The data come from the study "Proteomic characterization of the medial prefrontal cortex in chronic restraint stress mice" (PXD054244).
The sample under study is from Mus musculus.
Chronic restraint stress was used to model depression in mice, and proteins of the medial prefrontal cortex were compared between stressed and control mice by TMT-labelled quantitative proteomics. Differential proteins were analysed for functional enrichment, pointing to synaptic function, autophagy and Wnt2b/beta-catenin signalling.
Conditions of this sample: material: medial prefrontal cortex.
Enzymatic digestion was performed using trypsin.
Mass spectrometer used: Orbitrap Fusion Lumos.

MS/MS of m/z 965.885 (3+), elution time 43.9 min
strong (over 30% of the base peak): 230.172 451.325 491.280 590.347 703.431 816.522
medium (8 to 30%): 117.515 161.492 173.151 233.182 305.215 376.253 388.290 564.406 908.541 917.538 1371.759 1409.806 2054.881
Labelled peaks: 451.325 y1, 564.406 y2, 376.253 b1, 491.280 b2, 590.347 b3, 703.431 b4, 816.522 b5, 305.215 cleaved tag
Best candidate: (+304.21)-ADVIITSGGVSMGEK(+304.21)DYLK(+304.21) - 90%
Intensity explained: 66%
Backbone bonds with an ion: 7 of 18
Protein match: Gephyrin (Gphn, Q8BUV3)
Residues: 598-616
Species: Mus musculus
Measured neutral mass: 2894.633 Da